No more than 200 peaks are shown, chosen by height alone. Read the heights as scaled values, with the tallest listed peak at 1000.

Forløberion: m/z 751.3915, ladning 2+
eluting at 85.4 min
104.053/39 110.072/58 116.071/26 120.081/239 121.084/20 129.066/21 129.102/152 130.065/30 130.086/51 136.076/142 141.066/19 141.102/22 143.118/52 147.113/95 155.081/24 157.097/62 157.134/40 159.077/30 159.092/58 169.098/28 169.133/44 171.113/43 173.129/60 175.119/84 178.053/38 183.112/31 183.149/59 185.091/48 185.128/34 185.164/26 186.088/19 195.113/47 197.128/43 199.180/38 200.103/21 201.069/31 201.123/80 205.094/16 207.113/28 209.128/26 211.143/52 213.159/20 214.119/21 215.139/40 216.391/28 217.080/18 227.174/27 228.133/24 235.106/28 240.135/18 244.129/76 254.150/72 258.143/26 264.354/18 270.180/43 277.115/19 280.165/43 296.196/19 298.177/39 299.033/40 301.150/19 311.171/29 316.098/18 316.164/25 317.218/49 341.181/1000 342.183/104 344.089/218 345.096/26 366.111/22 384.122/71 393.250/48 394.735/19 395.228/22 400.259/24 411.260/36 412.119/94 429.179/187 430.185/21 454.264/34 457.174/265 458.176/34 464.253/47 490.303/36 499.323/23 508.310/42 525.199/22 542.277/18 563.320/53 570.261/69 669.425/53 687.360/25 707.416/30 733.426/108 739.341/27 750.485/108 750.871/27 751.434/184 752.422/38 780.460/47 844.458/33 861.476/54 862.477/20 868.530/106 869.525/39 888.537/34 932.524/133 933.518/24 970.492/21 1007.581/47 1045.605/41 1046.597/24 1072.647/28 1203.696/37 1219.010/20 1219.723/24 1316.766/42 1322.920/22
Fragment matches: 147.113: y1 | 317.218: y3 | 464.253: y4 | 563.320: y5 | 733.426: y7 | 861.476: y8 | 932.524: y9 | 1045.605: y10 | 344.089: b2 | 457.174: b3 | 570.261: b4 | 129.102: y1-H2O | 130.086: y1-NH3 | 499.323: y5-CH4SO | 669.425: y7-CH4SO | 844.458: y8-NH3 | 201.069: a1 | 316.098: a2 | 429.179: a3 | 270.180: internal GIV | 104.053: Imm-M | 345.096: b2 M+1 | 430.185: a3 M+1 | 458.176: b3 M+1 | 862.477: y8 M+1
Proposed peptide: C[Nethylmaleimide]DIIAQGIVM[Oxidation]AVK [0.99]
Calculated mass: 1500.7680 Da | Matched intensity: 28% | Cleavages seen: 9 of 12 | Protein: Succinate--CoA ligase [ADP-forming] subunit beta, mitochondrial (Sucla2, A0A8I6A1U8) | Residues: 372-384 | Observed mass: 1500.768 Da

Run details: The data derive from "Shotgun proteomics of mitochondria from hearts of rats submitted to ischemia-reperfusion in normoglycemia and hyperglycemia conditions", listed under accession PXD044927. Organism of origin: Rattus norvegicus. Study of how hyperglycemia affects heart sensitivity to ischemia-reperfusion. Isolated rat hearts were perfused ex vivo with normoglycemic or hyperglycemic Krebs-Henseleit buffer and submitted to ischemia-reperfusion, and cardiac mitochondria were analysed by label-free shotgun proteomics. Sample conditions: material: cardiac mitochondria; treatment: ex vivo ischemia-reperfusion; medium: hyperglycemic Krebs-Henseleit buffer. The proteins were cleaved with trypsin. Measured on Q Exactive HF.